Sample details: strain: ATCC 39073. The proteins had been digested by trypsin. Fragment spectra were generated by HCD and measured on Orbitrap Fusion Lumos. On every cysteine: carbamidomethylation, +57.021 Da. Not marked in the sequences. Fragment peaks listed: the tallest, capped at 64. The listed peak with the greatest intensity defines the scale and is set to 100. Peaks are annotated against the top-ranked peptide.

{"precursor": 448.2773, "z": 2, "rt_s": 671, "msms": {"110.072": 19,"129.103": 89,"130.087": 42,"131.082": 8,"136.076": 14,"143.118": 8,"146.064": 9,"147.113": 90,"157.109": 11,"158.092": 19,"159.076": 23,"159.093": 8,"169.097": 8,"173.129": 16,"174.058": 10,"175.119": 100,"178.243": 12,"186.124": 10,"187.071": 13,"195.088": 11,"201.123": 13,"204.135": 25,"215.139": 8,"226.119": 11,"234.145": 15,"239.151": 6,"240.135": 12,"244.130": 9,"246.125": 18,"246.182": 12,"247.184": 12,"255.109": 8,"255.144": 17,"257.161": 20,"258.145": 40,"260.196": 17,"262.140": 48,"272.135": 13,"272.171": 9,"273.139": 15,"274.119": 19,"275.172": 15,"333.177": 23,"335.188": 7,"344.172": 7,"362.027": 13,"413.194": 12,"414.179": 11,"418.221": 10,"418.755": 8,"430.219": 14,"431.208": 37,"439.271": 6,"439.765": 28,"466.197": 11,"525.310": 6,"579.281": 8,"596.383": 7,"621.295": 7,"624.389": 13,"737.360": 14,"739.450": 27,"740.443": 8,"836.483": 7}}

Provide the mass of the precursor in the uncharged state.
First m/z − 1.00728, then × 2: 894.540 Da.

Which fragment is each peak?
ion	m/z
y1-H2O	157.109
y1-NH3	158.092
y1	175.119
y2-NH3	255.144
y2	272.171
parent-H2O++	439.271
parent-NH3++	439.765
b5	525.310
b6	624.389
y7	739.450

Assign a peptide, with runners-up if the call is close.
RPATVVPR
Match probability: 98%

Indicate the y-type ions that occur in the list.
y1, y2 and y7.